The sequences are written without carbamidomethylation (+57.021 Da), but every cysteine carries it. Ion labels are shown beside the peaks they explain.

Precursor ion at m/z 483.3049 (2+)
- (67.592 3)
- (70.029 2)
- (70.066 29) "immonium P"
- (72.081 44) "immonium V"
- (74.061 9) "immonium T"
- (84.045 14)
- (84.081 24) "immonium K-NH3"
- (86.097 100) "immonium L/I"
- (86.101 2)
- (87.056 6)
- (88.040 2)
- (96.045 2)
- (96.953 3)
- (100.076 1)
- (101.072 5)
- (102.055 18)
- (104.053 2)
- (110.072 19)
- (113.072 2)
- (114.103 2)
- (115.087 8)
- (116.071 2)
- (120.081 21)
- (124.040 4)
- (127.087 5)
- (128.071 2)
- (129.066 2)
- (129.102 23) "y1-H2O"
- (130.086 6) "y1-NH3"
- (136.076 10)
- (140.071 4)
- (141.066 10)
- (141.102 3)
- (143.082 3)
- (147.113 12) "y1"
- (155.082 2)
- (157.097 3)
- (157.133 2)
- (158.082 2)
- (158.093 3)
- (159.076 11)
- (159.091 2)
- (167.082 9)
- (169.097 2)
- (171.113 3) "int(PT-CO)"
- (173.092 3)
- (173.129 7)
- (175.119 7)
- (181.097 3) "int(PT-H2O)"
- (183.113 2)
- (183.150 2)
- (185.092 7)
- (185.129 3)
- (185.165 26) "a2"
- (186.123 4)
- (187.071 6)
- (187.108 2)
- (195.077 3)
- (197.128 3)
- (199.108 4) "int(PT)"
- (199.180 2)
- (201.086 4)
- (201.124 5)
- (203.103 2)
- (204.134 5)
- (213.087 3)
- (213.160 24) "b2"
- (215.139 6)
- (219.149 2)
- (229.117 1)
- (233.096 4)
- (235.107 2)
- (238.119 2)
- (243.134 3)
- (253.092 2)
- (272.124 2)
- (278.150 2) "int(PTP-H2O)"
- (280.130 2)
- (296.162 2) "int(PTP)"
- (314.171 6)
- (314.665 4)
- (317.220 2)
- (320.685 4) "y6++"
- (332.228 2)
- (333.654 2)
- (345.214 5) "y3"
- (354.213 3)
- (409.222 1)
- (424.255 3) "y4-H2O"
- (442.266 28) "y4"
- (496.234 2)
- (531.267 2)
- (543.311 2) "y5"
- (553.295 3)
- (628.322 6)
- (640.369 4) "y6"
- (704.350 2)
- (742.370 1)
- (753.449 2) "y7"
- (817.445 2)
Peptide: VLLPTPPTK, near certain, 99%
Monoisotopic mass: 964.5957 Da
Matched intensity: 52%
Cleavages seen: 6 of 8
Order not fixed by the main ion series: V1-L2, P7-T8

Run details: Cleavage enzyme: trypsin. Fragmentation mode: HCD.